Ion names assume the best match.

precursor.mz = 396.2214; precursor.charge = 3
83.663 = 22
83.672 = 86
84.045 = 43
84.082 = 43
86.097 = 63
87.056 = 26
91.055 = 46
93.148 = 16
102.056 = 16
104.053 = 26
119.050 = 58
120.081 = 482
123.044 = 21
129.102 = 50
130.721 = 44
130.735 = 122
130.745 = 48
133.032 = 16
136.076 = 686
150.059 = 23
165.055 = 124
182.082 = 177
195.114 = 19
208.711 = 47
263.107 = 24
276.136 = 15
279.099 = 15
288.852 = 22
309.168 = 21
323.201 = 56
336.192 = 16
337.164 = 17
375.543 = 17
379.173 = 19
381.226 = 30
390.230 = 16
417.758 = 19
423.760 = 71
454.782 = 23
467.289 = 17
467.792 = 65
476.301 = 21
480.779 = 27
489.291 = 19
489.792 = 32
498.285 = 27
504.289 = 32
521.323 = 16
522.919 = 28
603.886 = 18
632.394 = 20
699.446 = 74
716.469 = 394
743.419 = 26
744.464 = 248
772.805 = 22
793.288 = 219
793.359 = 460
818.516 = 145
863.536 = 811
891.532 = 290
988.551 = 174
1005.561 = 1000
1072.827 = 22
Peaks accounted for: imm. K-NH3 = 84.082; imm. N = 87.056; imm. F = 120.081; imm. Y = 136.076; y1 = 182.082; y2-NH3 = 279.099; b5 2+ = 323.201; internal RKFG = 489.291; a6 = 716.469; b6 = 744.464; a7 = 863.536; b7 = 891.532; b8-NH3 = 988.551
Proposed peptides: {"RRKFGVFNY": 0.98}
Mods: none; Formula: C56H83N17O12; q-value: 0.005; Source protein: MYND-type zinc finger-containing chromatin reader ZMYND8 (ZMYND8, Q9ULU4); Neutral mass: 1185.642 Da; Order not fixed by the main ion series: R1-G5

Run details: Sampled organism(s): Homo sapiens. These are peptides measured without any protease digest. Acquisition was done on Q Exactive HF.